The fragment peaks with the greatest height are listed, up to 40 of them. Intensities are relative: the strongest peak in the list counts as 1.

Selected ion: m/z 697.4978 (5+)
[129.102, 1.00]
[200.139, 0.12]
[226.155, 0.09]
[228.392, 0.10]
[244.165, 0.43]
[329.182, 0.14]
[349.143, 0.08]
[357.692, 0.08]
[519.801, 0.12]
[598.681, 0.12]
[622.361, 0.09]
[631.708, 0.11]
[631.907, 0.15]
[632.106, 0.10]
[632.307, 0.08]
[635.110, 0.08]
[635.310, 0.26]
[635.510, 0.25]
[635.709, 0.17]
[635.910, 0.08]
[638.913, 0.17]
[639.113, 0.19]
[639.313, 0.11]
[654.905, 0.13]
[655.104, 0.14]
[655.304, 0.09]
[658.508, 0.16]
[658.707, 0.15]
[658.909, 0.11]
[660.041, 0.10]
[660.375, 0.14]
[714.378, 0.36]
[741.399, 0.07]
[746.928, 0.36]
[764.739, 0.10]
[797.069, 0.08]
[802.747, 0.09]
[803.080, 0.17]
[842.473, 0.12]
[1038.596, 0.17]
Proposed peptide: KAES(ph)SDDS(ph)DS(ph)EDNATAKPTKQPVKPSNATPK - speculative; KAES(ph)S(ph)DDSDS(ph)EDNATAKPTKQPVKPSNATPK - speculative; KAES(ph)S(ph)DDS(ph)DSEDNATAKPTKQPVKPSNATPK - speculative; KAESS(ph)DDS(ph)DS(ph)EDNATAKPTKQPVKPSNATPK - speculative
The site of the modification is ambiguous.
Precursor neutral mass: 3482.453 Da
Matched peaks (first sequence): y1-H2O (129.102); b2 (200.139); y2-H2O (226.155); y2 (244.165); b3 (329.182); y7++ (357.692); y10++ (519.801); y19+++ (660.041); y19+++ 13C (660.375); y7 (714.378); y21+++ (741.399); y14++ (746.928); y22+++ (797.069); y8 (842.473); y10 (1038.596)

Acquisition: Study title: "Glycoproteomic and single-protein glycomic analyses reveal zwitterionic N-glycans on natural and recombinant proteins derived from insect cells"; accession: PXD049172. Species in the dataset: Spodoptera frugiperda and Trichoplusia ni. Sample details: strain: Sf9; material: whole cell lysate; medium: IPL-41 medium without additives; time: 4 days; extract: tryptic glycopeptides, IP-HILIC enriched; fraction: IP-HILIC fraction 37. Digestion was done with trypsin. Spectra from Orbitrap Exploris 480.